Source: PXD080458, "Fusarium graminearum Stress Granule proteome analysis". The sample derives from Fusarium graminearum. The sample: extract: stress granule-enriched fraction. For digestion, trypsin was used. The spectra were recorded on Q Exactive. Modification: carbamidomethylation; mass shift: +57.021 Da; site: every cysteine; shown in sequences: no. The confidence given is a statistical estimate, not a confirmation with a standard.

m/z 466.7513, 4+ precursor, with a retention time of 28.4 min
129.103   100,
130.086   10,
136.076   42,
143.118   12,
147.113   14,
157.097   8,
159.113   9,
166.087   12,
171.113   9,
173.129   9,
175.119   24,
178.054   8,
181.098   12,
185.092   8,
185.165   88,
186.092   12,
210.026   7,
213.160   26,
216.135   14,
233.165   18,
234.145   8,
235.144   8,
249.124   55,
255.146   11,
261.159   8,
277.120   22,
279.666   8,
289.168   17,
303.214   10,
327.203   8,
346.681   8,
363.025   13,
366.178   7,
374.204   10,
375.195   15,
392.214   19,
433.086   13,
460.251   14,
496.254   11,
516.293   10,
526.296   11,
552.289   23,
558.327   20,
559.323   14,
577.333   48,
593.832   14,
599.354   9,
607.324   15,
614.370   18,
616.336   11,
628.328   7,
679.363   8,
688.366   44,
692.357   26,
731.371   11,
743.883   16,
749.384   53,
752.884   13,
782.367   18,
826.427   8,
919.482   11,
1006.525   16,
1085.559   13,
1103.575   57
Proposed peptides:
* VLFEGSKPSGLGN[Deamidated]GKGTSK	99%
Calculated monoisotopic mass: 1862.9738 Da; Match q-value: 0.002; Taxon: Gibberella zeae; Order taken from the database: V1-L2, G5-S6, G10-L11, G14-K15, G16-T17
Peaks accounted for: [(129.103, "y1-H2O"), (130.086, "y1-NH3"), (143.118, "internal-GL-CO"), (147.113, "y1"), (157.097, "internal-PS-CO"), (171.113, "internal-GL"), (185.092, "internal-PS"), (185.165, "a2"), (213.160, "b2"), (216.135, "y2-H2O"), (233.165, "internal-LF-CO"), (234.145, "y2"), (249.124, "internal-FE-CO"), (261.159, "internal-LF"), (277.120, "internal-FE"), (289.168, "y6++"), (346.681, "y7++"), (374.204, "y4-H2O"), (375.195, "y8++"), (392.214, "y4"), (460.251, "y10++"), (552.289, "y12++"), (559.323, "y6-H2O"), (577.333, "y6"), (607.324, "y13-H2O++"), (616.336, "y13++"), (679.363, "y15-H2O++"), (688.366, "y15++"), (692.357, "y7"), (731.371, "y8-H2O"), (743.883, "y16-H2O++"), (749.384, "y8"), (752.884, "y16++"), (826.427, "y17++"), (919.482, "y10"), (1006.525, "y11"), (1085.559, "y12-H2O"), (1103.575, "y12")]